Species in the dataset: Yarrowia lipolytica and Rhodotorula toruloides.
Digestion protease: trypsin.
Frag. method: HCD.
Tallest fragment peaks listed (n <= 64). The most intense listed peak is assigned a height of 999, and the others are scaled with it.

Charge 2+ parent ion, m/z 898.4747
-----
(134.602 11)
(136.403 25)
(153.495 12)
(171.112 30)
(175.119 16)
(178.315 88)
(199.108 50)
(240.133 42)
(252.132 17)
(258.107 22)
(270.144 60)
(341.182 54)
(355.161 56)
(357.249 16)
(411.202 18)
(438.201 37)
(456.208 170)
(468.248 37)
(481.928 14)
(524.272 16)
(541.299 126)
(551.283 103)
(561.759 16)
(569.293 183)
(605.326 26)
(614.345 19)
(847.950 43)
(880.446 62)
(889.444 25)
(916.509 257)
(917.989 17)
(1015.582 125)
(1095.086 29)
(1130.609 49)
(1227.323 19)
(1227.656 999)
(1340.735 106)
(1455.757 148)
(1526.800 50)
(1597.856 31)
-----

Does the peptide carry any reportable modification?
Modifications to report: none.

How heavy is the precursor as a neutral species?
Multiplying (m/z − 1.00728) by 2 gives a neutral mass of 1794.935 Da.

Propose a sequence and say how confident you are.
TPAADLPDVPTLTELSR
Reliability: high

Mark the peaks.
y(1)+ +R = 175.119 | y(5)+ = 605.326 | y(8)+ +PTL = 916.509 | y(9)+ +V = 1015.582 | y(10)+ +D = 1130.609 | y(11)+ +P = 1227.656 | y(12)+ +L = 1340.735 | y(13)+ +D = 1455.757 | y(14)+ +A = 1526.800 | y(15)+ +A = 1597.856 | y(16)++ +P = 847.950 | b(2)+ +TP = 199.108 | b(3)+ +A = 270.144 | b(4)+ +A = 341.182 | b(5)+ +D = 456.208 | b(6)+ +L = 569.293 | b(9)+ +PDV = 880.446 | b(3)-H2O+ = 252.132 | b(5)-H2O+ = 438.201 | b(6)-H2O+ = 551.283 | a(2)+ = 171.112 | a(6)+ = 541.299 | internal PAA = 240.133 | internal AAD = 258.107 | internal PAAD = 355.161 | internal PAADL = 468.248

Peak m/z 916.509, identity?
m/z 916.509 is labelled y(8)+, which refers to the last 8 residues (PTLTELSR), charge 1+.